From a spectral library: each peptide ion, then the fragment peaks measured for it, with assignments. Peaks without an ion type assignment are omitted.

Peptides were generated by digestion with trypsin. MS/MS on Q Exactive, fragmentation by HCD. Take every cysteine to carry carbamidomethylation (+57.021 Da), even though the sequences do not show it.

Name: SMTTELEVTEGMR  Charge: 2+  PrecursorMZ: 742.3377
175.12 (999) y1
191.08 (619) a2
219.08 (503) b2
302.11 (125) b3-H2O
314.13 (199) int. TTE-H2O
320.12 (214) b3
332.14 (104) int. TTE
363.18 (283) y3
403.16 (254) b4-H2O
492.22 (241) y4
532.20 (164) b5-H2O
593.27 (623) y5
692.34 (594) y6
821.38 (925) y7
891.40 (134) b8
934.46 (985) y8
1063.50 (479) y9
1164.55 (398) y10
1265.60 (364) y11
ID confidence: 0.99